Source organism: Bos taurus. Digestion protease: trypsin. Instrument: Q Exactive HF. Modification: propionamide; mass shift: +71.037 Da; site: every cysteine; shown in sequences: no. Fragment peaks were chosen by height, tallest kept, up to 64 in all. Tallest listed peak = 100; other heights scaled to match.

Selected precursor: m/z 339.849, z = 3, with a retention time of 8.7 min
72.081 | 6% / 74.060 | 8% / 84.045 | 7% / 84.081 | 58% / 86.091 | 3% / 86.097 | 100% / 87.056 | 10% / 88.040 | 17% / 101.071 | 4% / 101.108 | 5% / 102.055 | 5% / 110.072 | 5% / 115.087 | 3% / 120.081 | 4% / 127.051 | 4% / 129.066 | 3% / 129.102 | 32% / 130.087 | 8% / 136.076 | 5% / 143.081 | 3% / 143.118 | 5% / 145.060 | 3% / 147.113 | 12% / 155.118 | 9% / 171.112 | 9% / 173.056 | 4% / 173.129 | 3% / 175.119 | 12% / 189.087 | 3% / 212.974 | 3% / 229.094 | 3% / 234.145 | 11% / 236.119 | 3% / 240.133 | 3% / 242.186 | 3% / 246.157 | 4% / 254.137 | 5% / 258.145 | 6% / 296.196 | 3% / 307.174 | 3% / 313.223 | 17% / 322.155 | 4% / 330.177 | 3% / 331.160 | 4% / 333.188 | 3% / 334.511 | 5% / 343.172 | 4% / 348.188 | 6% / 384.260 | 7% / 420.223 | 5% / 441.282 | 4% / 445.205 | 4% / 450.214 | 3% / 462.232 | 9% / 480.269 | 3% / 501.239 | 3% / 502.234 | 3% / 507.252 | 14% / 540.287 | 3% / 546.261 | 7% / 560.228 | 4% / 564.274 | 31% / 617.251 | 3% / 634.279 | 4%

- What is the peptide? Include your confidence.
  {"KLAAGDNNSK": "almost certain"}

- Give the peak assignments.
  L/I immonium = 86.10; K-NH3 immonium = 84.08; y1-H2O+ = 129.10; D immonium = 88.04; b3+ = 313.22; y1+ = 147.11; y2+ = 234.15; N immonium = 87.06; y4+ = 462.23; y1-NH3+ = 130.09; y1++ = 74.06; b4+ = 384.26; y3+ = 348.19; a1+ = 101.11; y4-NH3+ = 445.21; b5+ = 441.28; y3-NH3+ = 331.16; y5-NH3+ = 560.23; y6+ = 634.28; y6-NH3+ = 617.25; b2+ = 242.19; b3-NH3+ = 296.20; y3-H2O+ = 330.18

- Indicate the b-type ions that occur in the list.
  b2, b3, b4 and b5.

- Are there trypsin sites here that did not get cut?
  It contains 1, located after K1.

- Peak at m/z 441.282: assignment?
  Ion: b5+. m/z: 441.282. Corresponds to the first 5 residues (KLAAG), charge 1+.